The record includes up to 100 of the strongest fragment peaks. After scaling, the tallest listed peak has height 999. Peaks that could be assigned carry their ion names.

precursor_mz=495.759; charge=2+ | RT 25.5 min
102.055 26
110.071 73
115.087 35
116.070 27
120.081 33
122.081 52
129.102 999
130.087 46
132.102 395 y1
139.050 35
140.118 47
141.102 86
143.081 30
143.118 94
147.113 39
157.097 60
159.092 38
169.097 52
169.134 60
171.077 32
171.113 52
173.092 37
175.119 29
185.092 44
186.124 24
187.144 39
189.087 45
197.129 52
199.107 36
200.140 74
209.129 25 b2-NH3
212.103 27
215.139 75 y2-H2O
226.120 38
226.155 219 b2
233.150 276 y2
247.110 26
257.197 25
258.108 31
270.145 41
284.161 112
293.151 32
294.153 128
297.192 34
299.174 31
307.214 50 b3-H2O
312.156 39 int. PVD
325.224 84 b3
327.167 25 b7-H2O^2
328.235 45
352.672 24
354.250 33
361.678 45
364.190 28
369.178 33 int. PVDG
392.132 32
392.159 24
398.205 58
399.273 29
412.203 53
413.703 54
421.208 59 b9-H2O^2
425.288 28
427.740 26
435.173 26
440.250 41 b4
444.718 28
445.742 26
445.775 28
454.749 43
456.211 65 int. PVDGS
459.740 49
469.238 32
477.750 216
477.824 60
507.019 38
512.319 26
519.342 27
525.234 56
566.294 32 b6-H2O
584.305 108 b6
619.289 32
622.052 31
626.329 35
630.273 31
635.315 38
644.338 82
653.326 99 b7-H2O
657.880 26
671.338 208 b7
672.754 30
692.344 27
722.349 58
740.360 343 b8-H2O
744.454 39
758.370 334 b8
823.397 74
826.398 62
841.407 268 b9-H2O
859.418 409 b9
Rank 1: KPVDGSSSTL
How sure: confident, 99%
Next best: nothing close
Modified residues: none
Share of listed intensity explained: 41%
Cleavages seen: 7 of 9
Protein's organism: Homo sapiens
Precursor neutral mass: 989.503 Da
Order not fixed by the main ion series: K1-P2, G5-S6

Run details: This sample is of Homo sapiens origin. Experimental condition: clinical group: metastatic ovarian cancer; extract: HLA class I immunopeptidome. Keep in mind that nobody digested this sample with a protease before measuring it. Mass spectrometer Orbitrap Eclipse, fragmentation HCD.